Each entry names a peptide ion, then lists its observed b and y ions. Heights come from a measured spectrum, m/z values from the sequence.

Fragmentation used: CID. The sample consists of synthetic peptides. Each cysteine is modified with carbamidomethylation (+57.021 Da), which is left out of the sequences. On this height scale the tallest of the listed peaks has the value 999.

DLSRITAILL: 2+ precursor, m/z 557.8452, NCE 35
229.118	23	b2+
245.186	248	y2+
293.171	1	b5++
316.150	2	b3+
358.270	36	y3+
379.214	18	b7++
400.274	3	y7++
429.307	53	y4+
435.756	290	b8++
443.790	5	y8++
472.251	14	b4+
492.298	999	b9++
500.332	4	y9++
530.355	33	y5+
585.336	29	b5+
643.439	6	y6+
686.383	75	b6+
757.420	104	b7+
799.540	5	y7+
870.504	675	b8+
886.572	20	y8+
983.588	94	b9+
999.656	1	y9+

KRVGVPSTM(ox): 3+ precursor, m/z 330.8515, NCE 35
143.105	1	b2++
166.053	144	y1+
192.640	1	b3++
221.150	1	b4++
267.101	14	y2+
270.684	25	b5++
285.203	1	b2+
319.211	999	b6++
354.133	9	y3+
362.727	37	b7++
384.272	1	b3+
413.251	357	b8++
441.293	1	b4+
451.186	10	y4+
540.362	4	b5+
550.254	1	y5+
637.414	1	b6+
724.446	1	b7+

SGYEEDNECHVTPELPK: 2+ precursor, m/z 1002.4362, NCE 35
308.124	10	b3+
357.250	106	y3+
437.167	24	b4+
460.764	4	y8++
486.292	33	y4+
540.779	18	y9++
566.209	21	b5+
583.345	876	y5+
605.300	1	y10++
611.209	2	b10++
660.743	2	b11++
662.322	47	y11++
681.236	66	b6+
684.393	661	y6+
711.267	7	b12++
719.835	56	y12++
759.794	14	b13++
783.461	169	y7+
784.357	161	y13++
795.279	20	b7+
824.315	36	b14++
848.878	102	y14++
880.857	46	b15++
920.520	241	y8+
924.322	82	b8+
929.383	23	b16++
930.409	89	y15++
958.920	40	y16++
1080.551	283	y9+
1084.352	25	b9+
1209.593	115	y10+
1221.411	232	b10+
1320.480	780	b11+
1323.636	277	y11+
1421.527	999	b12+
1438.663	151	y12+
1518.580	16	b13+
1567.706	46	y13+
1647.623	168	b14+
1696.748	7	y14+
1760.707	567	b15+
1857.760	2	b16+
1859.812	1	y15+

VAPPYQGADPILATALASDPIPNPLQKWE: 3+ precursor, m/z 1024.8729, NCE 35
295.650	1	y4++
334.140	77	y2+
352.192	8	y5++
365.218	7	b4+
457.740	18	y7++
462.235	207	y3+
506.267	177	y8++
528.282	78	b5+
562.809	34	y9++
590.293	84	y4+
611.335	142	y10++
656.340	142	b6+
703.377	41	y5+
712.364	52	y12++
713.362	57	b7+
747.883	75	y13++
784.399	223	b8+
800.430	556	y6+
804.425	69	y14++
839.944	56	y15++
890.467	205	y16++
899.426	256	b9+
914.473	735	y7+
982.528	132	y18++
996.479	176	b10+
1011.526	999	y8+
1087.596	41	y20++
1109.563	220	b11+
1124.610	103	y9+
1180.628	73	y22++
1221.663	349	y10+
1222.647	436	b12+
1293.684	189	b13+
1336.690	164	y11+
1354.700	32	y25++
1370.239	50	b27++
1394.731	80	b14+
1423.722	129	y12+
1451.753	34	y27++
1465.769	112	b15+
1487.271	11	y28++
1494.759	62	y13+
1578.853	116	b16+
1607.843	22	y14+
1649.890	122	b17+
1678.880	3	y15+
1736.922	42	b18+
1779.928	14	y16+
1851.949	147	b19+